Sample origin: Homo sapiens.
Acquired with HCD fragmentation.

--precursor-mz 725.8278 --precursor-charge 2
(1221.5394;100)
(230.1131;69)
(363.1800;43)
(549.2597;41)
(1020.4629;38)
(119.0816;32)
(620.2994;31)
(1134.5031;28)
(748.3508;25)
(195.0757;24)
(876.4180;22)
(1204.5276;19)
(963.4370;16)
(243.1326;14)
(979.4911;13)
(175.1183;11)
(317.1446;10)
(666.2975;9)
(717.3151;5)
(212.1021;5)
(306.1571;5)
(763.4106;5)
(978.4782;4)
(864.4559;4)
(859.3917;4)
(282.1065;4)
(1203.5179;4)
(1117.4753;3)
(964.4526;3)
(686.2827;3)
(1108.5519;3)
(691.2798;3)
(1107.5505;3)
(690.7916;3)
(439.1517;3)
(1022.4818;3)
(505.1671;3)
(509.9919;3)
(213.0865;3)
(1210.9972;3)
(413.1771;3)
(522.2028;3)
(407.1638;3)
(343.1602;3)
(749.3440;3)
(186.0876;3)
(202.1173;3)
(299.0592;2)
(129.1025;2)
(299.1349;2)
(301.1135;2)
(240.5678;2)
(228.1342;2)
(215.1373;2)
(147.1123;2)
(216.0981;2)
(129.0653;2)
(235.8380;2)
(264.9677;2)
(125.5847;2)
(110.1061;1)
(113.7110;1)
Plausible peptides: {"TQSNGSQQAWGMR": 0.99}
Mods: none
Formula: C58H91N21O21S
Calculated monoisotopic mass: 1449.6419 Da
Intensity explained: 75%
Protein's organism: Homo sapiens
Observed mass: 1449.641 Da
Stretches of unproven order: T1-Q2
Ion assignments: 175.1183 y1, 202.1173 a2, 212.1021 b2-H2O, 213.0865 b2-NH3, 216.0981 internal QS, 230.1131 b2, 299.1349 b3-H2O, 306.1571 y2, 317.1446 b3, 363.1800 y3, 413.1771 b4-H2O, 549.2597 y4, 620.2994 y5, 666.2975 y12-H2O 2+, 717.3151 precursor-NH3 2+, 748.3508 y6, 859.3917 y7-NH3, 876.4180 y7, 963.4370 y8, 1020.4629 y9, 1117.4753 y10-NH3, 1134.5031 y10, 1203.5179 y11-H2O, 1204.5276 y11-NH3, 1221.5394 y11